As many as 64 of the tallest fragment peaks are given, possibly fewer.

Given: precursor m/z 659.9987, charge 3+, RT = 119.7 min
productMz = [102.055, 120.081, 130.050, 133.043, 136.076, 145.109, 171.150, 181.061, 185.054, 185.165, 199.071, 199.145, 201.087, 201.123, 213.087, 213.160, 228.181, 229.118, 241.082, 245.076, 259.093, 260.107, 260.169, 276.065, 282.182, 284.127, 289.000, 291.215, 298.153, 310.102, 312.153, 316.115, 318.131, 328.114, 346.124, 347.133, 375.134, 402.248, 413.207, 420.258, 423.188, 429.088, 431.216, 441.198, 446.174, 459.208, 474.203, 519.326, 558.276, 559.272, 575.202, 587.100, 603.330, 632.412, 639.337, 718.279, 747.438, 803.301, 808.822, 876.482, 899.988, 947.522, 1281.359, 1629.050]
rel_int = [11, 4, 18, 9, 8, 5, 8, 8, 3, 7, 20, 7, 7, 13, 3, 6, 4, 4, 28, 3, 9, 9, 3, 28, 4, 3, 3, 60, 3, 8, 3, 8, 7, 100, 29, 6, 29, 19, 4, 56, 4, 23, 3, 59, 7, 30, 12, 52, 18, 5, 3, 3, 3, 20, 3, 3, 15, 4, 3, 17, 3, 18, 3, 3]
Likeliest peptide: [Acetyl]-SESLVVC[Carbamidomethyl]DVAEDLVEK[iTRAQ4plex]
P(correct): 0.99
Competing matches: n/a
Mods: acetylation on the N-terminus, carbamidomethylation on C7 and an iTRAQ 4-plex tag on K16; Chemical formula: C81[13C]3H140N19[15N]O32S; Intensity explained: 84%; Bond coverage: 12 of 15; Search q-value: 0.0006; Taxon: Homo sapiens
What each peak is: 102.06 -> a1, 130.05 -> b1, 133.04 -> imm(C(cam)), 145.11 -> whole tag, 171.15 -> int(VV-CO), 185.17 -> int(LV-CO), 199.15 -> int(VV), 201.09 -> int(AE), 201.12 -> int(SL), 213.16 -> int(LV), 229.12 -> int(DL), 241.08 -> b2-H2O, 245.08 -> int(ED), 259.09 -> b2, 260.11 -> int(VC[Carbamidomethyl]), 260.17 -> y3²⁺, 276.07 -> int(C[Carbamidomethyl]D), 291.22 -> y1, 316.12 -> int(AED), 318.13 -> a3, 328.11 -> b3-H2O, 346.12 -> b3, 375.13 -> int(VC[Carbamidomethyl]D), 402.25 -> y2-H2O, 420.26 -> y2, 431.22 -> a4, 441.20 -> b4-H2O, 446.17 -> int(C[Carbamidomethyl]DVA), 459.21 -> b4, 474.20 -> int(VVC[Carbamidomethyl]D), 519.33 -> y3, 558.28 -> b5, 632.41 -> y4, 639.34 -> b6-H2O, 747.44 -> y5, 876.48 -> y6, 947.52 -> y7

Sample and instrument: Species: Homo sapiens. Sample details: strain: HCT116; material: cells; health: colorectal cancer; itraq mix: metastatic clone (116, 117) vs non-metastatic parent clone (114, 115). Proteins were digested with trypsin. Instrument: LTQ Orbitrap Velos.